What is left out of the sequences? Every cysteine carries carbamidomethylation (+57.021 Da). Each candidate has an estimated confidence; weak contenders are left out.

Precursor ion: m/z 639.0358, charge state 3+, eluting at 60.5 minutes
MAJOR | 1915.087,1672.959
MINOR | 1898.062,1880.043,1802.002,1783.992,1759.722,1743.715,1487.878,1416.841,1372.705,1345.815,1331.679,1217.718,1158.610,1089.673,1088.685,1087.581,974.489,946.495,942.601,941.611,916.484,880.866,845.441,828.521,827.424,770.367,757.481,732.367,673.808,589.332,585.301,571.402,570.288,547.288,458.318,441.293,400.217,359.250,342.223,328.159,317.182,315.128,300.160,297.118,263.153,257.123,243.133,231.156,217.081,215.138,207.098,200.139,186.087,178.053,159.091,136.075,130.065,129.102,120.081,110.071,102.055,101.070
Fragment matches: 231.156 = y2, 359.250 = y3, 458.318 = y4, 571.402 = y5, 757.481 = y6, 828.521 = y7, 941.611 = y8, 1217.718 = y10, 1345.815 = y11, 1416.841 = y12, 1487.878 = y13, 1672.959 = y15, 1802.002 = y16, 243.133 = b2, 570.288 = b6, 827.424 = b8, 974.489 = b9, 1087.581 = b10, 1158.610 = b11, 342.223 = y3-NH3, 441.293 = y4-NH3, 1783.992 = y16-H2O, 215.138 = a2, 946.495 = a9, 1915.087 = parent, 186.087 = int(GQ), 200.139 = int(AK), 257.123 = int(GQA), 297.118 = int(EGQ-H2O), 315.128 = int(EGQ), 328.159 = int(GQAA), 400.217 = int(AAKE), 101.070 = Q immonium, 102.055 = E immonium, 120.081 = F immonium, 159.091 = W immonium
Interpretation: LEGQAAKEFIAWLVKGR-(-0.98)
Estimated probability: 99%
PTMs: amidation on the C-terminus
Chemical formula: C89H143N25O22
Bond coverage: 14 of 16
Order not shown by the fragments: G3-Q4, G16-R17

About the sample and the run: Organisms in this study: Homo sapiens and Mus musculus. Keep in mind that nobody digested this sample with a protease before measuring it. Recorded on Q Exactive.